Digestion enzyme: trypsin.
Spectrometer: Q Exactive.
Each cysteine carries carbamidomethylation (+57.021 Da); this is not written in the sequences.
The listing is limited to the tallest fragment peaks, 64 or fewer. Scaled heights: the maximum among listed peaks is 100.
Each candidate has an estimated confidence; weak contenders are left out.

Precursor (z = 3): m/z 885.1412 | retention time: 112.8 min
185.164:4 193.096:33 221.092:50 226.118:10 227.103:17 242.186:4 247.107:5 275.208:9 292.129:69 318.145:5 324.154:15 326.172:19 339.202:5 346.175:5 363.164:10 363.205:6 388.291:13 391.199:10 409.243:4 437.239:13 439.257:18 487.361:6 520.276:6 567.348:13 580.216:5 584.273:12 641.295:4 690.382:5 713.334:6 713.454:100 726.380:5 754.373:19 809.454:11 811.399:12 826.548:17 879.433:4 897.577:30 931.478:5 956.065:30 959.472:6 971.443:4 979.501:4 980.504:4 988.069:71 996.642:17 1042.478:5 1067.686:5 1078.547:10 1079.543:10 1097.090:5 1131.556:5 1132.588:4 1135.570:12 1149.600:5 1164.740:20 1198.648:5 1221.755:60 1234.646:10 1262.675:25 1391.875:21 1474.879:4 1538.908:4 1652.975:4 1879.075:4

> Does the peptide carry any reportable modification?
Yes, oxidation on M12.

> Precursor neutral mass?
The expression (m/z − 1.00728) × 3 evaluates to 2652.402 Da.

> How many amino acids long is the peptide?
The peptide has 26 residues.

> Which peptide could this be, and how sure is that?
  GYAVAGCPPELM(ox)GIGPAVAIPEVLKK - 99%

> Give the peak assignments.
a2 = 193.096, b2 = 221.092, internal-GPA = 226.118, internal-PE = 227.103, internal-LK = 242.186, y2 = 275.208, b3 = 292.129, internal-PPE = 324.154, internal-PEV = 326.172, internal-IGPA = 339.202, a4 = 363.205, y3 = 388.291, b4 = 391.199, internal-PPEL = 437.239, internal-IPEV = 439.257, y4 = 487.361, internal-PEVLK = 567.348, internal-PPELM(ox) = 584.273, internal-PPELM(ox)G = 641.295, y6 = 713.454, y7 = 826.548, y8 = 897.577, y19-CH4SO++ = 956.065, y19++ = 988.069, y9 = 996.642, y10 = 1067.686, y11 = 1164.740, y12 = 1221.755, y14 = 1391.875, y15 = 1538.908

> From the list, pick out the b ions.
b2, b3 and b4.